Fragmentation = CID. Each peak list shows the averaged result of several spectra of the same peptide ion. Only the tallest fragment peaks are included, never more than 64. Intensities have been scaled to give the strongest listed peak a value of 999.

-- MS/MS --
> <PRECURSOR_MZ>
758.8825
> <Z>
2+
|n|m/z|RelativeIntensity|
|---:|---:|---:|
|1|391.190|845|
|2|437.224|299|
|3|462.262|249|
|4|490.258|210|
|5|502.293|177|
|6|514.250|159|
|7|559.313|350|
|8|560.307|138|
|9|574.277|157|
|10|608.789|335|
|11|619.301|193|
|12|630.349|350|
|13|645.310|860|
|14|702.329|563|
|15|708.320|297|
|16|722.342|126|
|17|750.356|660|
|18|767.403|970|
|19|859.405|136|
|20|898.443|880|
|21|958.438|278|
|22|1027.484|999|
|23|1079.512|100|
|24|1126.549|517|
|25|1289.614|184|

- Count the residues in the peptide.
  Residues: 14.

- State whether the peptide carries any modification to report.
  No modifications to list.

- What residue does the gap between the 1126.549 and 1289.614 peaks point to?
  Subtraction gives 163.065, which matches the residue mass of tyrosine (Y) (163.063).

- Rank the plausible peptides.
  LNYVEMHAGNAGIK
Confidence: 0.99

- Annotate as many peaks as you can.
    391.19 b3
  462.26 a4
  490.26 b4
  502.29 y5
  514.25 y10^2
  559.31 y6
  560.31 y6 M+1
  619.30 b5
  630.35 y7
  645.31 y12^2
  702.33 y13^2
  767.40 y8
  898.44 y9
  958.44 b8
  1027.48 y10
  1126.55 y11
  1289.61 y12

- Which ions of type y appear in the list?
  y5, y6, y7, y8, y9, y10, y11, y12 and y13.

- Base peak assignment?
  The ion at m/z 1027.484 is y10, corresponding to the last 10 residues (EMHAGNAGIK), charge 1+.